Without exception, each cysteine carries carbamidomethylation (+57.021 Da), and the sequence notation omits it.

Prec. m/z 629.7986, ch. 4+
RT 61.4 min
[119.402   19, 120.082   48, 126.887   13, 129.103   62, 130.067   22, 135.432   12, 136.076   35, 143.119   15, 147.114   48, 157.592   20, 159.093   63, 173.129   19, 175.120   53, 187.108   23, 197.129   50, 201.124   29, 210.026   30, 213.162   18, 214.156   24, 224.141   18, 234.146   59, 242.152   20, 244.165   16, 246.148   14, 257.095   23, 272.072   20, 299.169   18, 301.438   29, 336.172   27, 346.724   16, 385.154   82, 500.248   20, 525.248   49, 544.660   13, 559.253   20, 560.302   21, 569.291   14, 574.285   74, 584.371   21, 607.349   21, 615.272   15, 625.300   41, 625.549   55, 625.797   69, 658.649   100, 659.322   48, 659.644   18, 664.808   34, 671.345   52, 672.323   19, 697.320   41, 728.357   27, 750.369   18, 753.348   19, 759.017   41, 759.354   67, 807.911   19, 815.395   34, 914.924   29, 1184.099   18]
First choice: QLWDLRDDLKECESGPPQDSK (confidence 90%)
Modified residues: only the fixed ones
Formula: C106H166N30O39S
Theoretical neutral mass: 2515.1649 Da
Matched intensity: 51%
Source protein: Myxovirus (Influenza virus) resistance G isoform X1 (mxg, A0A8M3APM4)
Location: 346-366
Species: Danio rerio
Neutral mass: 2515.165 Da
Residues whose order the peaks leave open: Q1-L2, W3-D4, L5-E13, P17-D19
Ions assigned: 129.103 -> y1-H2O+ | 147.114 -> y1+ | 159.093 -> Imm-W | 214.156 -> a2+ | 224.141 -> b2-H2O+ | 234.146 -> y2+ | 242.152 -> b2+ | 336.172 -> y6++ | 500.248 -> internal DLRD | 525.248 -> b4-H2O+ | 569.291 -> b9-H2O++ | 574.285 -> y5+ | 625.300 -> precursor-H2O++++ | 625.549 -> precursor-NH3++++ | 625.797 -> precursor-NH3++++ iso1 | 658.649 -> y17+++ | 671.345 -> y6+ | 728.357 -> y7+ | 759.017 -> y19+++ | 759.354 -> y19+++ iso1 | 815.395 -> y8+ | 914.924 -> b15-NH3++

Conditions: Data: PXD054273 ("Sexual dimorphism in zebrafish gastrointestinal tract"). This sample is of Danio rerio origin. The sample was digested using trypsin. Run on Q Exactive HF, fragmented with HCD.